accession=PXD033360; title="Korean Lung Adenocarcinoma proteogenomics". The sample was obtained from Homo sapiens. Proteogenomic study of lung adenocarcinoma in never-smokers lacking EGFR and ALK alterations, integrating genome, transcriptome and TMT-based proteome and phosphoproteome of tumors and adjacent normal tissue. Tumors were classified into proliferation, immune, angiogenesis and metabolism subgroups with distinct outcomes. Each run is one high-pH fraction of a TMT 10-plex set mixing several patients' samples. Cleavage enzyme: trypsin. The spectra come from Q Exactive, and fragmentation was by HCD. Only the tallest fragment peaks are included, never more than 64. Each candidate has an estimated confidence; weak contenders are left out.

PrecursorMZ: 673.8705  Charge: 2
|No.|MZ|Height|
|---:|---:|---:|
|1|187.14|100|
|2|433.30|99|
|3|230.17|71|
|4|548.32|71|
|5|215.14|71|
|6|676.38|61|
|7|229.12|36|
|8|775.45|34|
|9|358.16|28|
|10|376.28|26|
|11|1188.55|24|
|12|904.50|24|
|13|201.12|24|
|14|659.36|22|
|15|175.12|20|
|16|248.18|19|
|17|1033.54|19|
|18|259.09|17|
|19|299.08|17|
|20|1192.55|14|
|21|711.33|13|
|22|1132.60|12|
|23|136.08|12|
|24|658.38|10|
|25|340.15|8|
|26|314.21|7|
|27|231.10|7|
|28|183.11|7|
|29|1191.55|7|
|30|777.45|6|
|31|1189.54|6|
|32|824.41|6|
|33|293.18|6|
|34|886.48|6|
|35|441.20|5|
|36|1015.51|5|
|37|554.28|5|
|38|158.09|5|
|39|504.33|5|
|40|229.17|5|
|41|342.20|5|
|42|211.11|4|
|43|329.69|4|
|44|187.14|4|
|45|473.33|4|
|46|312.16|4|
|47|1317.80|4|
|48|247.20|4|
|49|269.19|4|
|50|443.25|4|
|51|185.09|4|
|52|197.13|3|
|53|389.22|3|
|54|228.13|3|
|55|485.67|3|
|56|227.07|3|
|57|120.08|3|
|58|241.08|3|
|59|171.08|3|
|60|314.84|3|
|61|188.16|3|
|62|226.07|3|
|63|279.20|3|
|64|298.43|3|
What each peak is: {"376.28": "y1", "433.30": "y2", "548.32": "y3", "676.38": "y4", "775.45": "y5", "904.50": "y6", "1033.54": "y7", "1132.60": "y8", "215.14": "b2", "314.21": "b3", "443.25": "b4", "658.38": "y4-H2O", "659.36": "y4-NH3", "886.48": "y6-H2O", "197.13": "b2-H2O", "554.28": "b5-H2O", "187.14": "a2", "201.12": "int VE-CO", "211.11": "int VE-H2O", "228.13": "int VQ", "229.12": "int VE", "231.10": "int EE-CO", "241.08": "int EE-H2O", "259.09": "int EE", "340.15": "int VEE-H2O", "342.20": "int IVE", "358.16": "int VEE", "230.17": "tag ion"}
Candidate sequences: {"TIVEEVQDGK[TMT6plex]": 0.99}
Molecular formula: C55[13C]4H100N13[15N]O21; Monoisotopic mass: 1345.7292 Da; Matched intensity: 76%; Cleavages seen: 8 of 9; From protein: Keratin, type I cytoskeletal 17 (KRT17, Q04695); Position in protein: 410-419; Protein's organism: Homo sapiens; Neutral mass: 1345.726 Da; Residues the ladder does not order: T1-I2